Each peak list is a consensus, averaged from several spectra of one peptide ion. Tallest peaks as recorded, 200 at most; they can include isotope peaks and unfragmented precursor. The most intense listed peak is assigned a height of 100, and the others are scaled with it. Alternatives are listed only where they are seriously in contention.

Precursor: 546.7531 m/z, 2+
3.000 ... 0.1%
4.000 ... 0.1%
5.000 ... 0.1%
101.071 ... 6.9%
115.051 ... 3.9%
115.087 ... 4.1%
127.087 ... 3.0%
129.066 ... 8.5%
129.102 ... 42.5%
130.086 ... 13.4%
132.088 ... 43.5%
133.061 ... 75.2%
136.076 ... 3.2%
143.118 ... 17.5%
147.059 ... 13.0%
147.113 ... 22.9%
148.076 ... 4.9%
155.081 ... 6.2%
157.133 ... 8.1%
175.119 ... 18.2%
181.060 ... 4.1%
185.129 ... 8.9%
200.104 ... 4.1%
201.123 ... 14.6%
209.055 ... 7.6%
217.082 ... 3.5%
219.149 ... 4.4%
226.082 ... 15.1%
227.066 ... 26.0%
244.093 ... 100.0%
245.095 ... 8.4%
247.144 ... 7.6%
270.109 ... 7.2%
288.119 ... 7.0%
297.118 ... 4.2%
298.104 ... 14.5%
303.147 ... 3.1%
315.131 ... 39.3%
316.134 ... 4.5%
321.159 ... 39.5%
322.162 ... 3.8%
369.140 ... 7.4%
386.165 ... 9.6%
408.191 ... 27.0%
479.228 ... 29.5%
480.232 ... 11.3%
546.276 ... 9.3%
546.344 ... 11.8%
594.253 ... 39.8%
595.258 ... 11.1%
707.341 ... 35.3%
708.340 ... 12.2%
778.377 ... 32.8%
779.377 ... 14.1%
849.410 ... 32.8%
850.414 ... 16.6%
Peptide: DQAAIDASC(pam)K [almost certain, 98%]
Intensity explained: 70% | Backbone bonds with an ion: 8 of 9 | Species: Escherichia coli | Residues the ladder does not order: D1-Q2
Peak annotations: 101.071 immonium Q, 129.102 y1-18, 130.086 y1-17, 147.113 y1, 157.133 int AI-28, 185.129 int AI, 200.104 int QA, 226.082 b2-18, 227.066 b2-17, 244.093 b2, 245.095 b2 iso1, 297.118 b3-18, 298.104 b3-17, 303.147 y2-18, 315.131 b3, 316.134 b3 iso1, 321.159 y2, 322.162 y2 iso1, 369.140 b4-17, 386.165 b4, 408.191 y3, 479.228 y4, 480.232 y4 iso1, 594.253 y5, 595.258 y5 iso1, 707.341 y6, 708.340 y6 iso1, 778.377 y7, 779.377 y7 iso1, 849.410 y8, 850.414 y8 iso1

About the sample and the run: The biological source of the sample is Escherichia coli. Fragmentation used: HCD.